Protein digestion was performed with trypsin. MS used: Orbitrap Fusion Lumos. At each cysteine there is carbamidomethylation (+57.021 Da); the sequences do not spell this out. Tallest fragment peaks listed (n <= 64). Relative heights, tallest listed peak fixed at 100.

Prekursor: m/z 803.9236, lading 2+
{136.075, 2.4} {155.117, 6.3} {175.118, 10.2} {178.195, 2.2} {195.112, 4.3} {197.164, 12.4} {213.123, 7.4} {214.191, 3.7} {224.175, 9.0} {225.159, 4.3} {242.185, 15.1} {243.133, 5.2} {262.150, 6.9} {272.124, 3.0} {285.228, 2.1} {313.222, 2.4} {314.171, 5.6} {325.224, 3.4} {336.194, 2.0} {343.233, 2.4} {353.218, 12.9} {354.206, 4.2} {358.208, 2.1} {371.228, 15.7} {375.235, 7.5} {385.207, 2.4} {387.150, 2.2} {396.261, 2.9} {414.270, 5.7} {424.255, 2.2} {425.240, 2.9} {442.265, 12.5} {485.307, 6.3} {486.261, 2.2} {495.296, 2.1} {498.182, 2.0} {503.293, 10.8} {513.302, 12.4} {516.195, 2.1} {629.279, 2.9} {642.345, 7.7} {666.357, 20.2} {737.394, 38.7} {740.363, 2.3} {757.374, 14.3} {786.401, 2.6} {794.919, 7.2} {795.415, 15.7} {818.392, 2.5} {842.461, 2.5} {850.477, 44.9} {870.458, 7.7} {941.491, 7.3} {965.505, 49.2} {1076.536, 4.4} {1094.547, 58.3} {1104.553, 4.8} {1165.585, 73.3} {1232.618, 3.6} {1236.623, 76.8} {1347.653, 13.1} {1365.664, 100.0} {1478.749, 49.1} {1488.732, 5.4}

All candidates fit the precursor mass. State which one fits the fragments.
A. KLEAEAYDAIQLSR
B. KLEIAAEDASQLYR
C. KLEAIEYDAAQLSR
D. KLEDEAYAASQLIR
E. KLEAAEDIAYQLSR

E, i.e. KLEAAEDIAYQLSR.

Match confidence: 0.99
Peak assignments: 136.075 is immonium Y; 175.118 is y1; 214.191 is a2; 224.175 is b2-H2O; 225.159 is b2-NH3; 242.185 is b2; 243.133 is internal LE; 262.150 is y2; 272.124 is internal EAA; 314.171 is internal LEA; 343.233 is a3; 353.218 is b3-H2O; 354.206 is b3-NH3; 358.208 is y3-NH3; 371.228 is b3; 375.235 is y3; 385.207 is internal LEAA; 387.150 is internal AAED; 414.270 is a4; 424.255 is b4-H2O; 425.240 is b4-NH3; 442.265 is b4; 485.307 is a5; 495.296 is b5-H2O; 503.293 is y4; 513.302 is b5; 642.345 is b6; 666.357 is y5; 737.394 is y6; 757.374 is b7; 794.919 is prec-H2O++; 795.415 is prec-NH3++; 842.461 is a8; 850.477 is y7; 870.458 is b8; 941.491 is b9; 965.505 is y8; 1076.536 is y9-H2O; 1094.547 is y9; 1104.553 is b10; 1165.585 is y10; 1232.618 is b11; 1236.623 is y11; 1347.653 is y12-H2O; 1365.664 is y12; 1478.749 is y13